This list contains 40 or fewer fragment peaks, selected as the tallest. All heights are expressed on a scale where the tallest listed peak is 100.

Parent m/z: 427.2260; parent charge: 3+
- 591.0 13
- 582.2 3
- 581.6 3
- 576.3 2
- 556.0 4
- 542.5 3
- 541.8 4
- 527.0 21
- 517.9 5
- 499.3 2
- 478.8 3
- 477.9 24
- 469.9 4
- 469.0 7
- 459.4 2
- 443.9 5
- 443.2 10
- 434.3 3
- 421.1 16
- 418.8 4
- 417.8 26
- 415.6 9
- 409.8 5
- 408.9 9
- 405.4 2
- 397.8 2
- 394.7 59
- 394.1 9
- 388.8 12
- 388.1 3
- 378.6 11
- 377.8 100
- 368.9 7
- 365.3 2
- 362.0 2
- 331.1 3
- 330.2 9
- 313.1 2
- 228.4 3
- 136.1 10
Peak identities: 459.4: y4; 330.2: y6++; 443.2: y8++; 527.0: y9++; 591.0: y10++; 477.9: y9-H3PO4++; 541.8: y10-H3PO4++
Matches:
* VKS[Phospho]PETVKSPK: 99%
Molecular formula: C53H95N14O20P | Monoisotopic mass: 1278.6585 Da | Explained intensity: 20% | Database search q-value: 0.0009 | From protein: Titin (Ttn, A2ASS6) | Location: 34462-34472 | Species: Mus musculus

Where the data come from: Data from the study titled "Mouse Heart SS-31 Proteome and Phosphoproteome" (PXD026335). The sample was prepared from Mus musculus. Sample details: material: heart; extract: phosphopeptide enrichment (Fe-IMAC); method: LTQ Orbitrap Velos, CID ion trap MS/MS. Digestion protease: trypsin. Fragmentation = CID. MS2 resolution: low (0.5 m/z tolerance).